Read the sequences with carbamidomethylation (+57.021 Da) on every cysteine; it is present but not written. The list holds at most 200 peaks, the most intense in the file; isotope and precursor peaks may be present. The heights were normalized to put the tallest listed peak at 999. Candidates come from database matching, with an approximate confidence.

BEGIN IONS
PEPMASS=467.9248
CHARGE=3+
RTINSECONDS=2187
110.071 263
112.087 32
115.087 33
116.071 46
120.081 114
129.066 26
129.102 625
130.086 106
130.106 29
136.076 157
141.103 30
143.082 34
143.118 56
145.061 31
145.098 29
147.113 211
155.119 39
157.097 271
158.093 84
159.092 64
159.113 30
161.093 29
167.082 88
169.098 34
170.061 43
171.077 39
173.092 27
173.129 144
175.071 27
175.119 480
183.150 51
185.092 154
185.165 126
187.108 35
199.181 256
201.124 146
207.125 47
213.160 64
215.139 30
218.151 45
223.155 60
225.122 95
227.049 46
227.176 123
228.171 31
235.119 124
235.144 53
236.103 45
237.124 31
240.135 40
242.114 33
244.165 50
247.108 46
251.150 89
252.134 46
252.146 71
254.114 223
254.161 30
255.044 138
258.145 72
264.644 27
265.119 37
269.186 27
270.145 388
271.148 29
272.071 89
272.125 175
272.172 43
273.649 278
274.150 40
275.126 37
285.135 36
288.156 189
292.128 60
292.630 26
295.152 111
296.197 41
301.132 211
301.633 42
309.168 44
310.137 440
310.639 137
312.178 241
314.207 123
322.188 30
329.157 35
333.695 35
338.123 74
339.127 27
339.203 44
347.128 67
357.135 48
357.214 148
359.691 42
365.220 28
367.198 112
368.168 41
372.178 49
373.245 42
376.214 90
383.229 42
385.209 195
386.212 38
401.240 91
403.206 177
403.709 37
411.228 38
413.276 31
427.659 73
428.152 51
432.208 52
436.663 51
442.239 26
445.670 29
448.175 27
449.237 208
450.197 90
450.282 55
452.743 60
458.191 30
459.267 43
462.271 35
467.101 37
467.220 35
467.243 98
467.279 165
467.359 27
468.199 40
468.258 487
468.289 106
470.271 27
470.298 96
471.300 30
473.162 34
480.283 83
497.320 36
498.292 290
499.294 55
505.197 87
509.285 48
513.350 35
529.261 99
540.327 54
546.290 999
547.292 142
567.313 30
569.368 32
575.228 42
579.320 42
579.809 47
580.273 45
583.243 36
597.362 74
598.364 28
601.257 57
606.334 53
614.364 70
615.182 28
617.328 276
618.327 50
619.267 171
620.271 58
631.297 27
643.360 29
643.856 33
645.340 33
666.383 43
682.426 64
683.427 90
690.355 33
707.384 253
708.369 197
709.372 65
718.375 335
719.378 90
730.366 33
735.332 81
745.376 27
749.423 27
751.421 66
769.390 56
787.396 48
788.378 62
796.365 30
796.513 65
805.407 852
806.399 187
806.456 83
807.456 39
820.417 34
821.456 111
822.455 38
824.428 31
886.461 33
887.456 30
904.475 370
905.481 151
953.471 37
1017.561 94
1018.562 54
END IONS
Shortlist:
1. PSSLLVSTAPHHR, 0.99
Mods: none | Formula: C61H100N20O18 | Calculated mass: 1400.7524 Da | Precursor mass error: +0.1 ppm | Protein match: Myotubularin-related protein 5 (SBF1, O95248) | Location: 1695-1707 | Protein's organism: Homo sapiens | Residues whose order the peaks leave open: P1-S2
Fragment ions:
* 175.119 = y1
* 312.178 = y2
* 449.237 = y3
* 225.122 = y3++
* 546.290 = y4
* 273.649 = y4++
* 617.328 = y5
* 309.168 = y5++
* 718.375 = y6
* 359.691 = y6++
* 805.407 = y7
* 403.206 = y7++
* 904.475 = y8
* 452.743 = y8++
* 1017.561 = y9
* 509.285 = y9++
* 185.092 = b2
* 272.125 = b3
* 385.209 = b4
* 498.292 = b5
* 597.362 = b6
* 158.093 = y1-NH3
* 295.152 = y2-NH3
* 432.208 = y3-NH3
* 529.261 = y4-NH3
* 787.396 = y7-H2O
* 788.378 = y7-NH3
* 886.461 = y8-H2O
* 643.856 = y12-H2O++
* 167.082 = b2-H2O
* 254.114 = b3-H2O
* 367.198 = b4-H2O
* 480.283 = b5-H2O
* 666.383 = b7-H2O
* 157.097 = a2
* 357.214 = a4
* 470.298 = a5
* 569.368 = a6
* 141.103 = internal AP-CO
* 145.098 = internal TA-CO
* 159.113 = internal VS-CO
* 169.098 = internal AP
* 173.092 = internal TA
* 173.129 = internal SL-CO
* 175.071 = internal SS
* 185.165 = internal LV-CO
* 187.108 = internal VS
* 199.181 = internal LL-CO
* 201.124 = internal SL
* 207.125 = internal PH-CO
* 213.160 = internal LV
* 227.176 = internal LL
* 235.119 = internal PH
* 252.134 = internal TAP-H2O
* 270.145 = internal TAP
* 275.126 = internal HH
* 288.156 = internal SSL
* 296.197 = internal SLL-H2O
* 314.207 = internal SLL
* 372.178 = internal PHH
* 401.240 = internal SSLL
* 413.276 = internal SLLV
* 110.071 = imm. H
* 112.087 = imm. R-NH3
* 271.148 = internal TAP M+1
* 274.150 = y4++ M+1
* 386.212 = b4 M+1
* 403.709 = y7++ M+1
* 471.300 = a5 M+1
* 499.294 = b5 M+1
* 547.292 = y4 M+1
* 598.364 = b6 M+1
* 618.327 = y5 M+1
* 719.378 = y6 M+1
* 905.481 = y8 M+1
* 1018.562 = y9 M+1

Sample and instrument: Organism of origin: Homo sapiens. Sample conditions: clinical group: histologically normal; time: adult; material: frontal cortex; extract: basic reversed-phase peptide fractionation; method: basic reversed-phase fractionation, LTQ Orbitrap Elite; fraction: 11. Fragmented by HCD.